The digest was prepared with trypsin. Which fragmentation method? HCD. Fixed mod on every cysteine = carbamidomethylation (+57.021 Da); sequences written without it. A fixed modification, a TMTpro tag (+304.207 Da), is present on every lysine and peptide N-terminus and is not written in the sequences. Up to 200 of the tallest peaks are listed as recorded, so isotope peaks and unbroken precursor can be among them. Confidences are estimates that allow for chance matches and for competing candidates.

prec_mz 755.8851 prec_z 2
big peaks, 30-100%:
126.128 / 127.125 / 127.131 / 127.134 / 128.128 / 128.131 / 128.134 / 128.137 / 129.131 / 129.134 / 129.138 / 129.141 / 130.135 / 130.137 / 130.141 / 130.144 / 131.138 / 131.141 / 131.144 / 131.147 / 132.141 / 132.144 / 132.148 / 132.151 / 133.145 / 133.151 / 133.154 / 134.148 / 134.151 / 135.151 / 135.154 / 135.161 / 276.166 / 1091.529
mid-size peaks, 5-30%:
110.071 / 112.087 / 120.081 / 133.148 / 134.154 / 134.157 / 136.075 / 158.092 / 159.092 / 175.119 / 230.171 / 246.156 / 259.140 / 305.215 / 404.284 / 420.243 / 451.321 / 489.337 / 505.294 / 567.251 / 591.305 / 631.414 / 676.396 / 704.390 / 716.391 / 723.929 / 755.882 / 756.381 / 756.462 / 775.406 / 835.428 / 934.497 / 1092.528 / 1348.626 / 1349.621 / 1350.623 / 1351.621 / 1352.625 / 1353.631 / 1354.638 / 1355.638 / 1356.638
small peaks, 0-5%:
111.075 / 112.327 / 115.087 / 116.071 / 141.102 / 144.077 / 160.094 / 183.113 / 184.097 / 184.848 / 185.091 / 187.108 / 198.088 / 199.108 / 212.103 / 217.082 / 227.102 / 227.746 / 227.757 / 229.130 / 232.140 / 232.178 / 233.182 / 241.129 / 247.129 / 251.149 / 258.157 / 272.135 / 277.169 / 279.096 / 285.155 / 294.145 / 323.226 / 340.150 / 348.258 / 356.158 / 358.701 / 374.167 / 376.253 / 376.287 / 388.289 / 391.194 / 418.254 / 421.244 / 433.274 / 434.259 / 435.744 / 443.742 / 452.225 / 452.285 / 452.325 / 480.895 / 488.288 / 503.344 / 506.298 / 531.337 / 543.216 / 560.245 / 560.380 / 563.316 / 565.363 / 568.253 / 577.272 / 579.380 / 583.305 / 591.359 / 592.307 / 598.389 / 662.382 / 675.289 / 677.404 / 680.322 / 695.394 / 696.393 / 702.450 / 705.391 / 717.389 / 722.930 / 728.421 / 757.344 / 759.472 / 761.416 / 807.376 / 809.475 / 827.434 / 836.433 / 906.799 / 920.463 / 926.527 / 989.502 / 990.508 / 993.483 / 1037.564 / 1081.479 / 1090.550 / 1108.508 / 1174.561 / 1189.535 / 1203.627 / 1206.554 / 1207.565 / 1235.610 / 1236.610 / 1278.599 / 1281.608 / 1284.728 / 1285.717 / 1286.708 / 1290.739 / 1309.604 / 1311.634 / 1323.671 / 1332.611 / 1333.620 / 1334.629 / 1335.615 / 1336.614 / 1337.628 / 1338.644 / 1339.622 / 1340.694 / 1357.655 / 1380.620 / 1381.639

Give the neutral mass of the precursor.
(m/z − 1.00728) × 2 = 1509.756 Da.

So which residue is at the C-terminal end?
Arginine [R].

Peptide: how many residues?
The peptide has 10 residues.

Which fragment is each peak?
175.119 [y1 +R] | 276.166 [y2 +T] | 391.194 [y3 +D] | 577.272 [y4 +W] | 807.376 [y6 +MV] | 920.463 [y7 +I] | 1091.529 [y9 +GN] | 420.243 [b1 +D] | 591.305 [b3 +GN] | 704.390 [b4 +I] | 835.428 [b5 +M] | 934.497 [b6 +V] | 1235.610 [b8 +WD] | 158.092 [y1-17] | 258.157 [y2-18] | 259.140 [y2-17] | 374.167 [y3-17] | 560.245 [y4-17] | 452.225 [y7-17(2+)] | 563.316 [a3] | 676.396 [a4] | 755.882 [precursor(2+)] | 285.155 [internal GNI] | 112.087 [imm R-17] | 159.092 [imm W] | 305.215 [cleaved tag] | 126.128 [tag reporter] | 127.125 [tag reporter] | 127.131 [tag reporter] | 127.134 [tag reporter] | 128.128 [tag reporter] | 128.131 [tag reporter] | 128.134 [tag reporter] | 128.137 [tag reporter] | 129.131 [tag reporter] | 129.134 [tag reporter] | 129.138 [tag reporter] | 129.141 [tag reporter] | 130.135 [tag reporter] | 130.137 [tag reporter] | 130.141 [tag reporter] | 130.144 [tag reporter] | 131.138 [tag reporter] | 131.141 [tag reporter] | 131.144 [tag reporter] | 131.147 [tag reporter] | 132.141 [tag reporter] | 132.144 [tag reporter] | 132.148 [tag reporter] | 132.151 [tag reporter] | 133.145 [tag reporter] | 133.148 [tag reporter] | 133.151 [tag reporter] | 133.154 [tag reporter] | 134.148 [tag reporter] | 134.151 [tag reporter] | 134.154 [tag reporter] | 134.157 [tag reporter] | 135.151 [tag reporter] | 135.154 [tag reporter] | 135.161 [tag reporter] | 160.094 [imm W+i] | 277.169 [y2+i] | 421.244 [b1+i] | 592.307 [b3+i] | 677.404 [a4+i] | 705.391 [b4+i] | 756.381 [precursor(2+)+i] | 836.433 [b5+i] | 1092.528 [y9+i] | 1236.610 [b8+i]

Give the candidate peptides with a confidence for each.
DGNIMVWDTR (prob. 0.99)

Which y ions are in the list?
y1, y2, y3, y4, y6, y7 and y9.

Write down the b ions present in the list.
b1, b3, b4, b5, b6 and b8.

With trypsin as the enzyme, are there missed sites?
No.